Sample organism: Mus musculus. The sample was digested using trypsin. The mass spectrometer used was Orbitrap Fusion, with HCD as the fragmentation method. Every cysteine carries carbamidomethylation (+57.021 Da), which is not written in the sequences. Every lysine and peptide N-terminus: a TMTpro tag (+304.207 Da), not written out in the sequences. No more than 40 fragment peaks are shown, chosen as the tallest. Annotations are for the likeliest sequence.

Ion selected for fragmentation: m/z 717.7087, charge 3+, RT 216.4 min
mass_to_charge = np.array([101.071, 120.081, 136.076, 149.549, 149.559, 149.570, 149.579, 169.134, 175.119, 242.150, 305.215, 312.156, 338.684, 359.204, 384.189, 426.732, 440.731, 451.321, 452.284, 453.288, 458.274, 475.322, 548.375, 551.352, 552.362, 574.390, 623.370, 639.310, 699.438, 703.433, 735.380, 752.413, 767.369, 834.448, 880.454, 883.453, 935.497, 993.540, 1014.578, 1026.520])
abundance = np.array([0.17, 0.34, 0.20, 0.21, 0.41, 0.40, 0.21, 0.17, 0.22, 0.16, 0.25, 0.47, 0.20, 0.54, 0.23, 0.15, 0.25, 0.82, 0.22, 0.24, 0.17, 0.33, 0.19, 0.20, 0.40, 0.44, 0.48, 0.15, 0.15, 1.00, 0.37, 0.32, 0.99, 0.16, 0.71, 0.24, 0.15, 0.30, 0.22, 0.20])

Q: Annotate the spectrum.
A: 451.32 [y1]; 623.37 [y3]; 752.41 [y4]; 883.45 [y5]; 639.31 [b3]; 767.37 [b4]; 880.45 [b5]; 993.54 [b6]; 735.38 [y4-NH3]; 101.07 [Q immonium]; 120.08 [F immonium]; 305.22 [cleaved tag]

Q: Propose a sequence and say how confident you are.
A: SSCQIIQFMEGDK (confidence 0.99)

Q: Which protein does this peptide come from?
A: DDB1- and CUL4-associated factor 8 (Dcaf8, Q8N7N5), residues 459 to 471.